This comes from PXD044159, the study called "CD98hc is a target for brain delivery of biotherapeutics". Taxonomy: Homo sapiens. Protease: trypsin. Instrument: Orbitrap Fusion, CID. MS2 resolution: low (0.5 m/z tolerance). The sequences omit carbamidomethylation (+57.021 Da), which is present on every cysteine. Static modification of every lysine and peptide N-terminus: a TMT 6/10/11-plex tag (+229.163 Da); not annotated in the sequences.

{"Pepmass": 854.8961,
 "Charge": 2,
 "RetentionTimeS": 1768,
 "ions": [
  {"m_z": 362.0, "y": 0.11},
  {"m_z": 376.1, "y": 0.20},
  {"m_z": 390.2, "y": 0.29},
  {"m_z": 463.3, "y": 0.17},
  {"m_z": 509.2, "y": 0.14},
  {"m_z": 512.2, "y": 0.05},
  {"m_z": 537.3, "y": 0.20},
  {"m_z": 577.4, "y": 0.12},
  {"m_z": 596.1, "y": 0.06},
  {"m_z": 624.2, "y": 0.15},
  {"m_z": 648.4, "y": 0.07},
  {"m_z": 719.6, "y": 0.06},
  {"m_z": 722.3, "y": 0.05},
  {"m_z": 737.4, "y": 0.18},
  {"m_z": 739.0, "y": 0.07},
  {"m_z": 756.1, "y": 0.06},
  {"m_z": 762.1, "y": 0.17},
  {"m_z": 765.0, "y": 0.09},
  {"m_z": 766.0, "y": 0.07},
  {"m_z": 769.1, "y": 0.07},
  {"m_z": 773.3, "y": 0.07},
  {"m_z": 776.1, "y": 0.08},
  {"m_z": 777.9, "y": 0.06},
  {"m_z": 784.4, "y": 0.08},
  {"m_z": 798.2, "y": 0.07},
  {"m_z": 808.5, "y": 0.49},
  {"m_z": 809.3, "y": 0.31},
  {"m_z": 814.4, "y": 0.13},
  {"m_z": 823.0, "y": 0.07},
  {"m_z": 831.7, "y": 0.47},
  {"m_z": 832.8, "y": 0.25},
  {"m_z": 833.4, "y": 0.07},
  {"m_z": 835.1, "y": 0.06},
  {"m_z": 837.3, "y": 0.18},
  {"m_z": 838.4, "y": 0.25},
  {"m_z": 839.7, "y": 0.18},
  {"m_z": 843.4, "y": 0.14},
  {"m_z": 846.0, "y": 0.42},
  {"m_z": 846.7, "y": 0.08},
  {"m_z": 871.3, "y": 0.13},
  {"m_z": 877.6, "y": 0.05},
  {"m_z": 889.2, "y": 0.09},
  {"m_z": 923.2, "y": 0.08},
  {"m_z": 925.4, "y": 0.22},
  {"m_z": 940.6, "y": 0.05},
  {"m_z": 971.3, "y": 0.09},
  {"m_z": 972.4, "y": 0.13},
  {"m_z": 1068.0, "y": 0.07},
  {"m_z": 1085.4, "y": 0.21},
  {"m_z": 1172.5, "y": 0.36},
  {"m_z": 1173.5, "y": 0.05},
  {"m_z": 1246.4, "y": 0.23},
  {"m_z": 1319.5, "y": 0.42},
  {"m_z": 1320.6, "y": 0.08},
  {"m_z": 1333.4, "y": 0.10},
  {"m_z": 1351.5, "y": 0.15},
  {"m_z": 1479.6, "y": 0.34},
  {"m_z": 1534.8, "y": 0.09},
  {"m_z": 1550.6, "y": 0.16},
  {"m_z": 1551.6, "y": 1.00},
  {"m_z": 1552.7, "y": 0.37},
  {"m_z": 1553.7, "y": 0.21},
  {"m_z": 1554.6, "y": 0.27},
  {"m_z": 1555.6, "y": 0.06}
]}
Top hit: CFSCSTCNSK (very strong, 99%)
Theoretical neutral mass: 1707.7784 Da
Matched intensity: 40%
Protein match: LIM and senescent cell antigen-like-containing domain protein 2 (LIMS2, Q7Z4I7)
Organism: Homo sapiens
Residues the ladder does not order: none
Ion assignments: 362.0 [a1] | 376.1 [y1] | 390.2 [b1] | 463.3 [y2] | 509.2 [a2] | 537.3 [b2] | 577.4 [y3] | 596.1 [a3] | 624.2 [b3] | 737.4 [y4] | 784.4 [b4] | 838.4 [y5] | 846.0 [prec-H2O++] | 871.3 [b5] | 925.4 [y6] | 972.4 [b6] | 1085.4 [y7] | 1172.5 [y8] | 1173.5 [y8 isotope] | 1246.4 [b8] | 1319.5 [y9] | 1320.6 [y9 isotope] | 1333.4 [b9]